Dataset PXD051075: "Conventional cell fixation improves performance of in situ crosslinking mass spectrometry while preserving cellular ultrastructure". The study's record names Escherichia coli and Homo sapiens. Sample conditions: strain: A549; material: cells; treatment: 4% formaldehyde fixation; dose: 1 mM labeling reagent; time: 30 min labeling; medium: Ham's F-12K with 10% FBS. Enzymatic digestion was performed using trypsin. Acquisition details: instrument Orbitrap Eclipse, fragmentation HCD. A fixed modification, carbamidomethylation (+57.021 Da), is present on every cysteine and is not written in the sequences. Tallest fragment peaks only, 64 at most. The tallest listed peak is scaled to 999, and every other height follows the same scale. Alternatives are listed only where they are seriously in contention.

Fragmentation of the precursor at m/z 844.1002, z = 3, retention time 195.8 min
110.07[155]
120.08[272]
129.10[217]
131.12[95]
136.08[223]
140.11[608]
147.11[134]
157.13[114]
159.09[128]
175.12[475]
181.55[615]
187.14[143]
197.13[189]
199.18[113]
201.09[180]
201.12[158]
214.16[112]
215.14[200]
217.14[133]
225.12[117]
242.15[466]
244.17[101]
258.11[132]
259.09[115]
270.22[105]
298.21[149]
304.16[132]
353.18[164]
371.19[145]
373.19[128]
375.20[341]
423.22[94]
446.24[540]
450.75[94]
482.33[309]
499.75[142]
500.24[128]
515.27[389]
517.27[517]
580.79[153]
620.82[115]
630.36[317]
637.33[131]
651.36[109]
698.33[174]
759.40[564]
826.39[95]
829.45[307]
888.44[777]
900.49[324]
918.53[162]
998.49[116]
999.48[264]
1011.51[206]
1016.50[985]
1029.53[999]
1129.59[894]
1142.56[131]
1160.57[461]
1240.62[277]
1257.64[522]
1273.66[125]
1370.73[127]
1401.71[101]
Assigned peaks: 157.13 -> a1; 175.12 -> y1; 201.09 -> int(EA); 214.16 -> int(IQ-CO); 242.15 -> int(IQ); 258.11 -> int(QE); 259.09 -> int(EE); 270.22 -> a2; 298.21 -> b2; 304.16 -> y2; 353.18 -> int(LQE-H2O); 371.19 -> int(LQE); 373.19 -> int(MIQ); 375.20 -> y3; 446.24 -> y4; 450.75 -> b7^2+; 482.33 -> b3; 499.75 -> y9-H2O^2+; 500.24 -> y5-NH3; 515.27 -> b8^2+; 517.27 -> y5; 580.79 -> b9^2+; 630.36 -> y6; 637.33 -> b10^2+; 759.40 -> y7; 829.45 -> b6; 888.44 -> y8; 900.49 -> b7; 998.49 -> y9-H2O; 999.48 -> y9-NH3; 1011.51 -> b8-H2O; 1016.50 -> y9; 1029.53 -> b8; 1129.59 -> y10; 1142.56 -> b9-H2O; 1160.57 -> b9; 1240.62 -> y11-NH3; 1257.64 -> y11; 1273.66 -> b10; 1370.73 -> y12; 1401.71 -> b11
Peptide call: (prop)-KLK(prop)SMEAEMIQLQEELAAAER (prob. 0.75) or K(prop)LK(prop)SMEAEMIQLQEELAAAER (prob. 0.05)
Observed mass: 2529.279 Da